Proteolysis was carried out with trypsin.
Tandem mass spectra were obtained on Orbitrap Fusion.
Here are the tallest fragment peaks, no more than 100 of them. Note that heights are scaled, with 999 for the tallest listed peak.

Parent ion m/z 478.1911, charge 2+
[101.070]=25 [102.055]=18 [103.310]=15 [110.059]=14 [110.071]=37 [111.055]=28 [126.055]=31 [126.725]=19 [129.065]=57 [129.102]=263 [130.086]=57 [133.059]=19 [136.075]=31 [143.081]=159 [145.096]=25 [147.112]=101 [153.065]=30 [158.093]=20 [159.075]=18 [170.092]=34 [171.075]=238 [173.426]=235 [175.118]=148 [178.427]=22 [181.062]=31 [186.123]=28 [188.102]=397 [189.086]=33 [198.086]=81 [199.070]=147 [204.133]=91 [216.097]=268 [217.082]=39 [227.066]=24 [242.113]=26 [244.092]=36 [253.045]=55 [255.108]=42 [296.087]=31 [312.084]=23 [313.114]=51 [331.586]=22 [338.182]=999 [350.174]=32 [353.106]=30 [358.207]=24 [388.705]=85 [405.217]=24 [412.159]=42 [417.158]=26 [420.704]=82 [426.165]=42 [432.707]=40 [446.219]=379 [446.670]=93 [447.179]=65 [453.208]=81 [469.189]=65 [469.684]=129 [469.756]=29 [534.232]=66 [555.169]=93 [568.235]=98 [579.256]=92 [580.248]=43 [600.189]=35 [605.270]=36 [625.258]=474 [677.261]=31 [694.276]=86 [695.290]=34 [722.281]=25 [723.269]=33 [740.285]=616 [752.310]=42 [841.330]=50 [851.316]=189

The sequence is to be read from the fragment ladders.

The uncharged mass of the precursor at m/z 478.1911 (2+) is 954.368 Da.

y-ion ladder, read starting at the C-terminus, from H2O plus a proton (19.018):
y1 175.118: +156.100 = R
y2 338.182: +163.064 = Y
y3 453.208: +115.026 = D
y4 568.235: +115.027 = maybe D
y5 625.258: +57.023 = G
y6 740.285: +115.027 = D
y7 841.330: +101.045 = T
Remainder from the last y ion to MH+: 114.04 = N

The steps fix NTDG<gap 115.027>DYR, where a mass stands for residues that they leave open.

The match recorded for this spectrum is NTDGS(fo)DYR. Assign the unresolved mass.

115.027: S(fo), 115.027 by calculation
The whole peptide comes to 954.368 Da, against 954.368 measured.

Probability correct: 0.90
Fragment annotation:
y1: 175.118
y2: 338.182
y3: 453.208
y4: 568.235
y5: 625.258
y6: 740.285
y7: 841.330
b2: 216.097
y1-NH3: 158.093
y7-H2O++: 412.159
b2-H2O: 198.086
b2-NH3: 199.070
b3-H2O: 313.114
b6-H2O: 600.189
a2: 188.102
p-H2O++: 469.189
internal TD-CO: 189.086
internal TD: 217.082
Y immonium: 136.075